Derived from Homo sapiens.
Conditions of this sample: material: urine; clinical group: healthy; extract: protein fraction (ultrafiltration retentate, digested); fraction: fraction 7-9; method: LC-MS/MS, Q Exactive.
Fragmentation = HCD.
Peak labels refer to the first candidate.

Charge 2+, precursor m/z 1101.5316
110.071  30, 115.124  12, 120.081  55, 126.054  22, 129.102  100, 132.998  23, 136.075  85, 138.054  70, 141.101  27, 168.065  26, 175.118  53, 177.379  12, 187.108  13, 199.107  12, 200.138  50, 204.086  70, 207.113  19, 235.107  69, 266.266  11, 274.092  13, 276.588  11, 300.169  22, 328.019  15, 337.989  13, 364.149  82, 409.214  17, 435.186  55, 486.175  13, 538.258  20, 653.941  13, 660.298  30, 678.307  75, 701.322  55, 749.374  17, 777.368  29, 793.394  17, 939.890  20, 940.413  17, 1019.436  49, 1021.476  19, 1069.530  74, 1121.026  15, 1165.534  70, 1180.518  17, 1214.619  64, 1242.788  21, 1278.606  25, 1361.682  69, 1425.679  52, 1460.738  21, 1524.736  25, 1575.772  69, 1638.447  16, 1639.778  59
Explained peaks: y1 +R at 175.118, y3 +YA at 409.214, y4 +E at 538.258, y5 +Y at 701.322, y9 at 1165.534, y10 +L at 1278.606, y11 +F at 1425.679, y12 +V at 1524.736, y13 +D at 1639.778, b2 +YA at 235.107, b3 +E at 364.149, b4 +A at 435.186, b6 +KD at 678.307, b7 +V at 777.368, y10-CH4SO at 1214.619, y11-CH4SO at 1361.682, y13-CH4SO at 1575.772, b6-H2O at 660.298, a2 at 207.113, a7 at 749.374, precursor-CH4SO^2 at 1069.530, int AK at 200.138, immonium F at 120.081, immonium Y at 136.075
Top hit: YAEAKDVFLGM(+15.99)FLYEYAR
Reliability: confident
PTMs: oxidation on M11
Matched intensity: 62%
Precursor neutral mass: 2201.049 Da
Order taken from the database: Y1-A2, G10-L13, Y16-A17